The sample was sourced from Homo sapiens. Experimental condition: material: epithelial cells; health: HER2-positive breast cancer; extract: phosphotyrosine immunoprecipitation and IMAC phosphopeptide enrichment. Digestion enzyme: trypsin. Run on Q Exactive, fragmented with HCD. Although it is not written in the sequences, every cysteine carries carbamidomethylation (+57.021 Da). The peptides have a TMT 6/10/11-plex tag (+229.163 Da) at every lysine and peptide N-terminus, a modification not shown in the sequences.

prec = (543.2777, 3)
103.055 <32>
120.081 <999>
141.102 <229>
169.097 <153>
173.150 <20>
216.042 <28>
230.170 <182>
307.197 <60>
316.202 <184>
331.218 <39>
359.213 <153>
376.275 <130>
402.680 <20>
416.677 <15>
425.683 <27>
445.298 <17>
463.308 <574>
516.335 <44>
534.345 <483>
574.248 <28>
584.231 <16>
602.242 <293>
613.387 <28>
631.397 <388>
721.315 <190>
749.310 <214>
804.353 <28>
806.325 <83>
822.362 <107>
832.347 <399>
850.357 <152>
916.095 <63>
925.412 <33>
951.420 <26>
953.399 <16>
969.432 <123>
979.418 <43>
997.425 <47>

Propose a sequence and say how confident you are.
EY[Phospho]FTFPASK
Posterior probability: 0.99

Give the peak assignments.
imm F 120.081
internal PA-CO 141.102
internal PA 169.097
imm Y(ph) 216.042
intact tag 230.170
y4-H2O(2+) 307.197
y4(2+) 316.202
a1 331.218
b1 359.213
y1 376.275
y2-H2O 445.298
y2 463.308
y3-H2O 516.335
y3 534.345
a2 574.248
b2-H2O 584.231
b2 602.242
y4-H2O 613.387
y4 631.397
a3 721.315
b3 749.310
a4 822.362
b4-H2O 832.347
b4 850.357
a5 969.432
b5-H2O 979.418
b5 997.425